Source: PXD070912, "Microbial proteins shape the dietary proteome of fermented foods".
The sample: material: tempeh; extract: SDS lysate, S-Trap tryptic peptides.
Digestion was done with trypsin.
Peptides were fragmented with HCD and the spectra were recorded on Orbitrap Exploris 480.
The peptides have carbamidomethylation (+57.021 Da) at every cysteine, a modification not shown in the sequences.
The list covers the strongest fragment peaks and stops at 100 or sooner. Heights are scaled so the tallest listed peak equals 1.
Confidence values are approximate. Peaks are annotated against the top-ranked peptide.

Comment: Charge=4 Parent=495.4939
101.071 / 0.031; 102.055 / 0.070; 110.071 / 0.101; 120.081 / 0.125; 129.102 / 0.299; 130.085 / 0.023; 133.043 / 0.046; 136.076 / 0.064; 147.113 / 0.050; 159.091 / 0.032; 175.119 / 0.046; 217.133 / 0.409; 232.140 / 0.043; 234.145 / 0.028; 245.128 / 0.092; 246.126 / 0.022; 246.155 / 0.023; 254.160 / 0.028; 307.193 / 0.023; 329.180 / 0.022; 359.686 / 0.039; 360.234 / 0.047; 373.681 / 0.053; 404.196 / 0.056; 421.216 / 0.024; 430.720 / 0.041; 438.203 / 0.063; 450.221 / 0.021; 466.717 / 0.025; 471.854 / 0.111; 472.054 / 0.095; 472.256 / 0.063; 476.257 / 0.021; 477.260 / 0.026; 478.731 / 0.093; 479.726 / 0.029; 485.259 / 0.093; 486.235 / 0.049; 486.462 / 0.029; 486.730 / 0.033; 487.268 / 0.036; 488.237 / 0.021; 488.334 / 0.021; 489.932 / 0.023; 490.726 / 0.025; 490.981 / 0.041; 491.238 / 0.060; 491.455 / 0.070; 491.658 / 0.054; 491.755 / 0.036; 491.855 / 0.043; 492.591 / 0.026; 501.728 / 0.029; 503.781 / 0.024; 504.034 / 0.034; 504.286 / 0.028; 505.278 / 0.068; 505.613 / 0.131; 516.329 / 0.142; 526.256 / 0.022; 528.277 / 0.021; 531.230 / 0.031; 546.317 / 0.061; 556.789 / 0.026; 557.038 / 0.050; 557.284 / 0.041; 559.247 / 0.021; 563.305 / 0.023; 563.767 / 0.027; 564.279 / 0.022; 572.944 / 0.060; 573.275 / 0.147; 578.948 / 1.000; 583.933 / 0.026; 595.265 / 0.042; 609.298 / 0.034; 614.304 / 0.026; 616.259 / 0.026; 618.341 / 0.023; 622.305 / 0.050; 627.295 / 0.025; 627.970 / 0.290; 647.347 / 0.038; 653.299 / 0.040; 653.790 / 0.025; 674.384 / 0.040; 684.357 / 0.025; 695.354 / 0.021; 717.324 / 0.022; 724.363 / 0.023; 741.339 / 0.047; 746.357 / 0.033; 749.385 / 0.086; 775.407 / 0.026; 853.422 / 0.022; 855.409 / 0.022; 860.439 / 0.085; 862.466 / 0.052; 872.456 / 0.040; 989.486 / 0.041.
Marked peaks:
- y_1 +R, 175.119
- y_2 +G, 232.140
- y_3 +K, 360.234
- y_4 +W, 546.317
- y_5 +Q, 674.384
- y_7 +GE, 860.439
- y_7^2+, 430.720
- y_8 +E, 989.486
- y_9^2+ +H, 563.767
- y_12^2+ +PEE, 741.339
- y_14^3+ +PR, 578.948
- y_15^3+ +F, 627.970
- b_2 +PF, 245.128
- b_7, 853.422
- b_11^2+, 653.299
- b_12^2+ +Q, 717.324
- y_5-NH3^2+, 329.180
- y_8-H2O^2+, 486.235
- b_8-H2O^2+, 486.730
- a_2, 217.133
- precursor-NH3^4+, 491.238
- internal-PR, 254.160
- internal-PRPEE, 609.298
- internal-PRPEEH, 746.357
- imm(Q), 101.071
- imm(E), 102.055
- imm(H), 110.071
- imm(F), 120.081
- imm(W), 159.091
Interpretation: PFPRPEEHEGEQWKGR (confidence 0.99)
Chemical formula: C88H127N27O26 | Calculated monoisotopic mass: 1977.9446 Da | Error: +1.0 ppm | Matched intensity: 47% | Cleavages seen: 11 of 15 | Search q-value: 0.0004 | Observed mass: 1977.946 Da | Stretches of unproven order: P3-R4, P5-E7, G10-E11